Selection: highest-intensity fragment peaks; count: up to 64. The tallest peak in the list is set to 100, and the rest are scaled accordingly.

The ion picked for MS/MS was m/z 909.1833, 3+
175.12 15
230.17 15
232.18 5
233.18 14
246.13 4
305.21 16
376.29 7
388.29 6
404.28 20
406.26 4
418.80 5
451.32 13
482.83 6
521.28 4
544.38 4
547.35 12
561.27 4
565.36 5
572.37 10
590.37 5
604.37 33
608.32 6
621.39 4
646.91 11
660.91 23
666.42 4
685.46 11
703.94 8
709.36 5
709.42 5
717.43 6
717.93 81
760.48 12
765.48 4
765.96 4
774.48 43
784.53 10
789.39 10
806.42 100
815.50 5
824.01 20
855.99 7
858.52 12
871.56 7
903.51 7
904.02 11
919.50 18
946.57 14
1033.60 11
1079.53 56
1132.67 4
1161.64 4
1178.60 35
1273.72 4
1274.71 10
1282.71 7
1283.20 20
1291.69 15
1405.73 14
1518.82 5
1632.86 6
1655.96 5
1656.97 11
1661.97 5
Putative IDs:
1) (tmtpro)-VK(tmtpro)QENLNLVC(cam)IPTSFQAR	99%
Modified residues: a TMTpro tag on the N-terminus, a TMTpro tag on K2 and carbamidomethylation on C10
Elemental formula: C108[13C]14H203N29[15N]4O34S
Error: +1.4 ppm
Backbone bonds with an ion: 15 of 17
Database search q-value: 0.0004
Residues the ladder does not order: F15-A17
Annotated peaks:
- 175.12: y1+
- 521.28: y4+
- 608.32: y5+
- 709.36: y6+
- 806.42: y7+
- 919.50: y8+
- 1079.53: y9+
- 1178.60: y10+
- 1291.69: y11+
- 1405.73: y12+
- 1518.82: y13+
- 1632.86: y14+
- 1161.64: y17++
- 404.28: b1+
- 418.80: b2++
- 482.83: b3++
- 547.35: b4++
- 604.37: b5++
- 660.91: b6++
- 717.93: b7++
- 774.48: b8++
- 824.01: b9++
- 904.02: b10++
- 789.39: y7-NH3+
- 709.42: b7-NH3++
- 765.48: b8-H2O++
- 765.96: b8-NH3++
- 815.50: b9-NH3++
- 376.29: a1+
- 903.51: p-NH3+++
- 561.27: internal PTSFQ
- 305.21: intact tag

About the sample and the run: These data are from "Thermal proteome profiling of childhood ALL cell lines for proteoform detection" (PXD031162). The analysed material came from Homo sapiens. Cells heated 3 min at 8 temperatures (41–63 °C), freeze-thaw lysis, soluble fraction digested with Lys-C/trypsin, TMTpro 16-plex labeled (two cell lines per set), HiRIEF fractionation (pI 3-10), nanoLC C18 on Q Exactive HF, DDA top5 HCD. Recorded for this sample: material: cells; health: childhood B cell precursor acute lymphoblastic leukemia; extract: soluble protein after heat treatment; fraction: 56. For digestion, trypsin was used. Setup: Q Exactive HF, HCD.